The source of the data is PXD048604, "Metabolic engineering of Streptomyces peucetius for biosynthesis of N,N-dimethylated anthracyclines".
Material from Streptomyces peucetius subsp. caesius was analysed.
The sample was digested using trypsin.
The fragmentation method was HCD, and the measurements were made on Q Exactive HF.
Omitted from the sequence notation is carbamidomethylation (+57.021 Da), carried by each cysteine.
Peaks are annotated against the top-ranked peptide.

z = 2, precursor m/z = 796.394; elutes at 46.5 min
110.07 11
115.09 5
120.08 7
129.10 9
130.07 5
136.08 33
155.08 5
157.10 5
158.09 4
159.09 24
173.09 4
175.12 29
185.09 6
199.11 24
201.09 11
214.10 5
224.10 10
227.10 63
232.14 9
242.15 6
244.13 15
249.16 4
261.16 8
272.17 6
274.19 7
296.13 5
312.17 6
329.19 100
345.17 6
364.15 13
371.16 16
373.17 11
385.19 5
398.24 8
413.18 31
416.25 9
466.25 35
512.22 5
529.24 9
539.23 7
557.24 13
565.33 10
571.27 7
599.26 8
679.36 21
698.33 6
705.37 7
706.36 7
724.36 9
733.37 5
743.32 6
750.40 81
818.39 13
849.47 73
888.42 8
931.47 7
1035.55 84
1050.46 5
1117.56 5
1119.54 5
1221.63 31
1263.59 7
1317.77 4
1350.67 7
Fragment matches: {"110.07": "Imm-H", "155.08": "internal PG", "157.10": "internal SP-CO", "158.09": "y1-NH3", "159.09": "Imm-W", "175.12": "y1", "185.09": "internal SP", "199.11": "internal PE-CO", "224.10": "b3-H2O", "227.10": "internal PE", "232.14": "y2", "312.17": "y3-NH3", "329.19": "y3", "345.17": "internal WW-CO", "371.16": "b4", "373.17": "internal WW", "413.18": "internal PEW", "466.25": "y4", "529.24": "a5", "539.23": "b5-H2O", "557.24": "b5", "599.26": "internal PEWW", "679.36": "y6", "698.33": "internal PEWWV", "724.36": "y12(2+)", "733.37": "y7-NH3", "743.32": "b6", "750.40": "y7", "849.47": "y8", "1035.55": "y9", "1221.63": "y10", "1263.59": "b11", "1350.67": "y11"}
Putative peptide: GSPEWWVANVHPGR
Reliability: 99%
Mods: none | Chemical formula: C73H102N22O19 | Explained intensity: 75% | Bond coverage: 11 of 13 | Protein's organism: Streptomyces peucetius | Neutral mass: 1590.773 Da
Likely interfering peptide: AEYIWIDGTEPTAK, charge 2, m/z 797.39; its peaks: b2 201.09, b3 364.15, y4 416.25, y8 818.39, y9 931.47, y10 1117.56